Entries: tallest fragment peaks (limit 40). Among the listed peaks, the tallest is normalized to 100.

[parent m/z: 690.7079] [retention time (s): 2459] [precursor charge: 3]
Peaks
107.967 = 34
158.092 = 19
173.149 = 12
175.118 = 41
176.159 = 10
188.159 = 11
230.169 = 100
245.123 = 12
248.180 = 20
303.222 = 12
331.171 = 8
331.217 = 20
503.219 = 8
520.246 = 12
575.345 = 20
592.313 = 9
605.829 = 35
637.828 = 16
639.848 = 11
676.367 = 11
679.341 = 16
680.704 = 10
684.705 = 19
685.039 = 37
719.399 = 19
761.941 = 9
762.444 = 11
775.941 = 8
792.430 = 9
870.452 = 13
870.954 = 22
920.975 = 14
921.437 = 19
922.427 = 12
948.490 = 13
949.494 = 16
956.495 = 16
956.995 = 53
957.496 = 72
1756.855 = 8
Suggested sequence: (tmt)-TSSSSIK(tmt)GSSGLGGGSSR
Probability: 90%
Modified residues: a TMT 6/10/11-plex tag on the N-terminus and a TMT 6/10/11-plex tag on K7 | Elemental formula: C78[13C]8H150N24[15N]2O32 | Calculated monoisotopic mass: 2069.1119 Da | Error: -4.8 ppm | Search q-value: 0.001 | Stretches of unproven order: G8-G11, G13-S17
What each peak is: 158.092 (y1-NH3+); 175.118 (y1+); 230.169 (intact tag); 245.123 (y2-NH3+); 303.222 (a1+); 331.171 (y3-H2O+); 331.217 (b1+); 503.219 (y6-NH3+); 520.246 (y6+); 575.345 (b7++); 592.313 (b4+); 639.848 (y12++); 679.341 (b5+); 684.705 (prec-H2O+++); 685.039 (prec-NH3+++); 719.399 (b11++); 775.941 (b12++); 792.430 (b6+); 870.452 (y17++); 870.954 (y17++ isotope); 921.437 (y11+)

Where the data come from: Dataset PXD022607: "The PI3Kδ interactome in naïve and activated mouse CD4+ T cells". Taxonomy: Mus musculus. Sample conditions: material: CD4+ T cell blasts; extract: streptavidin affinity purification; mixed: p110δ-AviTag vs control pull-down, unstimulated vs TCR-stimulated. Protease: trypsin. How were the spectra acquired? On Q Exactive Plus, using HCD.